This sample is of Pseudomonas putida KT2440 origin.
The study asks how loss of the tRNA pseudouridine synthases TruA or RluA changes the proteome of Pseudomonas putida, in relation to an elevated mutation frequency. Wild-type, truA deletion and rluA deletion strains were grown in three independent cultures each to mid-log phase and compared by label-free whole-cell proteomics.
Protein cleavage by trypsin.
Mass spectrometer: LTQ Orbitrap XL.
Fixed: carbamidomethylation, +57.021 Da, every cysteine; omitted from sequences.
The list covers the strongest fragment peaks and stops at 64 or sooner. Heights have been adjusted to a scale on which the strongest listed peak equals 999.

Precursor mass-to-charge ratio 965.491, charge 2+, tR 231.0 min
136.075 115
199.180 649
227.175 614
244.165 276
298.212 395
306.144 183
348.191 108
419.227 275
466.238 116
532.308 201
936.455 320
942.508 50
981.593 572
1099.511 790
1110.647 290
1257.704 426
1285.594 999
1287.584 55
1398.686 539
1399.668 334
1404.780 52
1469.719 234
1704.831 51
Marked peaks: [(466.238, "y4"), (936.455, "y8"), (1099.511, "y9"), (1285.594, "y10"), (1398.686, "y11"), (1469.719, "y12"), (227.175, "b2"), (298.212, "b3"), (532.308, "b5"), (199.180, "a2"), (306.144, "internal-AYA"), (348.191, "internal-LAY"), (419.227, "internal-LAYA"), (136.075, "Imm-Y")]
First choice: LLAYALWYNENLSFGR - confident, 99%
Modified residues: none | Theoretical neutral mass: 1928.9785 Da | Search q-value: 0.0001 | Measured neutral mass: 1928.967 Da